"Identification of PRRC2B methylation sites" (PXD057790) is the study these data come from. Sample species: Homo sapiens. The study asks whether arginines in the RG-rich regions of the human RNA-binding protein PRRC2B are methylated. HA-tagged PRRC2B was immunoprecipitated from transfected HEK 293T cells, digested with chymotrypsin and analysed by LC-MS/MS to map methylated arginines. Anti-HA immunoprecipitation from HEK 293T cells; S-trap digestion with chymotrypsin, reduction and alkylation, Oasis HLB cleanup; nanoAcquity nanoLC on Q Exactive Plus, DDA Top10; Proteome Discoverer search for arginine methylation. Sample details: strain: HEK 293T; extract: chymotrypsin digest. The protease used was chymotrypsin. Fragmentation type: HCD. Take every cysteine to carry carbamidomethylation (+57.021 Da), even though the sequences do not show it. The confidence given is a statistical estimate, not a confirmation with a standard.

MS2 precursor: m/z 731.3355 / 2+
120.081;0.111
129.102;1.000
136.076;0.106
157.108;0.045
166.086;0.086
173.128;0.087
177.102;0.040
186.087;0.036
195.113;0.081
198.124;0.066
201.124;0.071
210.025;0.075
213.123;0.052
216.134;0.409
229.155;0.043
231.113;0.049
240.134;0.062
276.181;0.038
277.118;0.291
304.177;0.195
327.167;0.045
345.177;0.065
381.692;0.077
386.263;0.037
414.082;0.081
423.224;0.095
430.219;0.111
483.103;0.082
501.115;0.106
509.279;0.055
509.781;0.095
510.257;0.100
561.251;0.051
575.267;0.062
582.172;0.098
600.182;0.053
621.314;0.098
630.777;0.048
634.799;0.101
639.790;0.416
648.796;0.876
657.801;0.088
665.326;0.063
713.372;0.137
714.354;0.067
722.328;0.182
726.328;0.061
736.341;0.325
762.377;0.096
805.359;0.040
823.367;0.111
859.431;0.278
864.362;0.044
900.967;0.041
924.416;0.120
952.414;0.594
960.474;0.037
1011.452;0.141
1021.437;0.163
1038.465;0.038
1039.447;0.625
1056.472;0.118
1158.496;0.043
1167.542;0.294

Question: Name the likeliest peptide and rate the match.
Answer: RFPGYDSESKEF
P(correct): 0.99

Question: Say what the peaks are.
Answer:
* 166.086 = y1 +F
* 423.224 = y3 +KE
* 510.257 = y4 +S
* 726.328 = y6 +SE
* 1158.496 = y10
* 304.177 = b2 +RF
* 621.314 = b5 +PGY
* 736.341 = b6 +D
* 823.367 = b7 +S
* 952.414 = b8 +E
* 1039.447 = b9 +S
* 1167.542 = b10 +K
* 648.796 = b11(2+) +E
* 277.118 = y2-18
* 805.359 = b7-18
* 1021.437 = b9-18
* 575.267 = b10-18(2+)
* 639.790 = b11-18(2+)
* 276.181 = a2
* 924.416 = a8
* 1011.452 = a9
* 722.328 = parent-18(2+)
* 198.124 = int SK-18
* 216.134 = int SK
* 327.167 = int ESK-18
* 345.177 = int ESK
* 120.081 = Imm-F
* 136.076 = Imm-Y

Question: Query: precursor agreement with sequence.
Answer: Using the theoretical m/z of 731.3359, one obtains an error of -0.5 ppm.

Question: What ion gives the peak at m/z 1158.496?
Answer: The m/z 1158.496 peak is y10, meaning the last 10 residues (PGYDSESKEF), charge 1+.